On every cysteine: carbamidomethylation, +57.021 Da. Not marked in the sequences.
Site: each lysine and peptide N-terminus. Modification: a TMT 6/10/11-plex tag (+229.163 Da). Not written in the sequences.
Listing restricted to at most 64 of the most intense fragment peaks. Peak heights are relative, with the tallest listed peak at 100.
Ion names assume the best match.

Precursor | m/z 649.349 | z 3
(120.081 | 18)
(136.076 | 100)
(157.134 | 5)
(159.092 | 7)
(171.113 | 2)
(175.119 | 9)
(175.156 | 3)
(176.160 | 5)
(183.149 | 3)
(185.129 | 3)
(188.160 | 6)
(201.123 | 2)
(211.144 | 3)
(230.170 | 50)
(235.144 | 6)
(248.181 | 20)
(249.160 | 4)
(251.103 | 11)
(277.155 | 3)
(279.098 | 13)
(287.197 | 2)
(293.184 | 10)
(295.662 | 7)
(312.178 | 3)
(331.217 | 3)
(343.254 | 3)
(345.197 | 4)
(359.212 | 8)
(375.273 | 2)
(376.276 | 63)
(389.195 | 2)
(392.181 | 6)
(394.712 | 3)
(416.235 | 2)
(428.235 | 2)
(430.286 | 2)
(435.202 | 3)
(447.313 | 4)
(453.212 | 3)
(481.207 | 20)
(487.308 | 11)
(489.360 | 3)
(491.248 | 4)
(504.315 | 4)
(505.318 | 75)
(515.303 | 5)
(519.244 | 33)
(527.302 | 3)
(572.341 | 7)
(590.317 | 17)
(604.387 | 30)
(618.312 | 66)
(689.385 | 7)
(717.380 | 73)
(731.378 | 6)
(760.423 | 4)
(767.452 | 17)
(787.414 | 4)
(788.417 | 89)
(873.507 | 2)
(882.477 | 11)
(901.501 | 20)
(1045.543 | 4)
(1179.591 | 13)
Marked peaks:
| m/z | ion |
|---|---|
| 376.276 | y(1) +K |
| 505.318 | y(2) +E |
| 604.387 | y(3) +V |
| 767.452 | y(4) +Y |
| 882.477 | y(5) +D |
| 1045.543 | y(6) +Y |
| 359.212 | b(1) +E |
| 519.244 | b(2) +C |
| 618.312 | b(3) +V |
| 717.380 | b(4) +V |
| 788.417 | b(5) +A |
| 901.501 | b(6) +L |
| 1179.591 | b(8) +YD |
| 487.308 | y(2)-H2O |
| 331.217 | a(1) |
| 491.248 | a(2) |
| 590.317 | a(3) |
| 689.385 | a(4) |
| 760.423 | a(5) |
| 873.507 | a(6) |
| 157.134 | int. AL-CO |
| 171.113 | int. VA |
| 185.129 | int. AL |
| 249.160 | int. LY-CO |
| 251.103 | int. YD-CO |
| 277.155 | int. LY |
| 279.098 | int. YD |
| 392.181 | int. LYD |
| 136.076 | immonium Y |
| 230.170 | cleaved tag |
Best match: ECVVALYDYVEK, 99%
Calculated mass: 1945.0272 Da | Share of listed intensity explained: 80% | Measured neutral mass: 1945.025 Da | Order not fixed by the main ion series: none

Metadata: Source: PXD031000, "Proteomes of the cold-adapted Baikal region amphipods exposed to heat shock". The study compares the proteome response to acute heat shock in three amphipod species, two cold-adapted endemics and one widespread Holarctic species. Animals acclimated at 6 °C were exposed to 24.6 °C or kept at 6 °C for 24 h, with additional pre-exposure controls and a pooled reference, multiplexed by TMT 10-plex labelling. Sample conditions: organism: Eulimnogammarus verrucosus; material: whole body; mixed conditions: heat shock (24.6 °C, 24 h), control 6 °C before and after exposition, pooled reference. Proteins were digested with trypsin. Mass spectrometer: Q Exactive. The peak lists were processed by MaxQuant, which moves fragments of known charge to their 1+ m/z.